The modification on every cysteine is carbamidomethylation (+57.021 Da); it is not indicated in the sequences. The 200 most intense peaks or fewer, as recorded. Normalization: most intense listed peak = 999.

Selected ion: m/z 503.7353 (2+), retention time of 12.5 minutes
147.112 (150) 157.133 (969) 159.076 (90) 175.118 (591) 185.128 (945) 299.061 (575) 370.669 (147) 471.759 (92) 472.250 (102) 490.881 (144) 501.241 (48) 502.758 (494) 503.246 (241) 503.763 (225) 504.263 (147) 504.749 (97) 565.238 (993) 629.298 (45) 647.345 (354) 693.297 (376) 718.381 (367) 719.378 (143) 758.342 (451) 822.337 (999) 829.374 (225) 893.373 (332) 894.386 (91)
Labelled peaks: 157.133 (a2); 175.118 (y1); 185.128 (b2); 501.241 (y5-CH4SO); 565.238 (y5); 629.298 (y6-CH4SO); 693.297 (y6); 758.342 (y7-CH4SO); 822.337 (y7); 829.374 (y8-CH4SO); 893.373 (y8)
Proposed peptide: LAEQGM(ox)ADR (99%)
Monoisotopic mass: 1005.4549 Da; Share of listed intensity explained: 63%; Cleavages seen: 5 of 8; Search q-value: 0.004; Order not fixed by the main ion series: G5-D8

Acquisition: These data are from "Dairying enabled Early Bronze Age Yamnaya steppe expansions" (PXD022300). Calculus decalcified in EDTA; proteins digested with trypsin by filter-aided sample preparation or SP3; C18 StageTip cleanup; nanoLC-MS/MS on a C18 HSS T3 column, data-dependent HCD on a Q Exactive HF or a Q Exactive. Conditions of this sample: organism: Homo sapiens; material: dental calculus (ancient). Digestion protease: trypsin. Run on Q Exactive HF.